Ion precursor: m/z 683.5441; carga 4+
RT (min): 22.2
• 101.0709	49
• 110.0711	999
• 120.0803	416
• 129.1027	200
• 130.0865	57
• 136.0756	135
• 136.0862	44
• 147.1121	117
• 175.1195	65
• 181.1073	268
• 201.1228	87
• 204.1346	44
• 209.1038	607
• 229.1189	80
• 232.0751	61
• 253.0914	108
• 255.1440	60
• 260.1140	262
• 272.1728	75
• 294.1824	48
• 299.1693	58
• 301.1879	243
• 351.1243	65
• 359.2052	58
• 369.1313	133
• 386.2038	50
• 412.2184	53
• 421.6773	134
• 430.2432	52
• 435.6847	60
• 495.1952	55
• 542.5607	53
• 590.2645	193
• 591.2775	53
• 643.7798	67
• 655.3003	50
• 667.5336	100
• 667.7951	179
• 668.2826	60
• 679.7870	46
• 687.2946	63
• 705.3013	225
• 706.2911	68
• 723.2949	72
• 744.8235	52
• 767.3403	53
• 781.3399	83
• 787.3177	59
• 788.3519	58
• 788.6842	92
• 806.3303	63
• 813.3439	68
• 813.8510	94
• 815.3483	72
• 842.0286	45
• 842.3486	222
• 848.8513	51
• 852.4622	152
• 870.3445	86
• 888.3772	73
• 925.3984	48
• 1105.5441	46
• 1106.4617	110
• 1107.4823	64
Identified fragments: y1 +R (175.1195), y2 +P (272.1728), y3 +S (359.2052), y4 +A (430.2432), y5 +C[Carbamidomethyl] (590.2645), y6 +D (705.3013), y7 +H (842.3486), y7^2+ (421.6773), y8^2+ +M[Oxidation] (495.1952), y11^2+ +PSL (643.7798), y12^2+ +S (687.2946), y13^2+ +D (744.8235), y14^2+ +H (813.3439), y14^3+ (542.5607), y15^2+ +A (848.8513), y21^3+ (788.3519), b2 +HA (209.1038), b3 +C[Carbamidomethyl] (369.1313), b7 (787.3177), b8 +T (888.3772), b10 +FA (1106.4617), b12^2+ +HD (679.7870), b13^2+ +S (723.2949), b15^2+ +PS (815.3483), y2-17 (255.1440), y8-64 (925.3984), y12-64^2+ (655.3003), y14-64^2+ (781.3399), b3-18 (351.1243), b8-18 (870.3445), b8-18^2+ (435.6847), b15-18^2+ (806.3303), a2 (181.1073), internal-SL (201.1228), internal-AC[Carbamidomethyl] (232.0751), internal-HD (253.0914), imm. H (110.0711), imm. F (120.0803), y21^3+ isotope (788.6842), y14^2+ isotope (813.8510)
Candidates, best first:
1. HAC[Carbamidomethyl]PSSFTFAHDSPSLM[Oxidation]HDC[Carbamidomethyl]ASPR: almost certain
PTMs: carbamidomethylation on C3, oxidation on M17 and carbamidomethylation on C20; Elemental formula: C114H167N35O38S3; Calculated monoisotopic mass: 2730.1373 Da; Intensity explained: 70%; Bonds covered: 18 of 23; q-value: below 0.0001; Measured neutral mass: 2730.147 Da

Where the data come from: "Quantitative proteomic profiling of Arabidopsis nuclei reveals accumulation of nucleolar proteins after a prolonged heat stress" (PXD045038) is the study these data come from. The sample material stems from Arabidopsis thaliana. The study asks how heat stress changes the nuclear proteome of Arabidopsis seedlings. Nuclei were isolated from 15-day-old Col-0 seedlings at 22 °C, after 37 °C for 4 h or 24 h, and after 24 h recovery at 22 °C, with three biological replicates each, and analysed by label-free quantification. Sample conditions: strain: Col-0; material: seedling nuclei; time: 15-day-old seedlings; medium: MS medium with 1% sucrose; extract: nuclear protein extract. Protease used: trypsin. The instrument was Q Exactive Plus.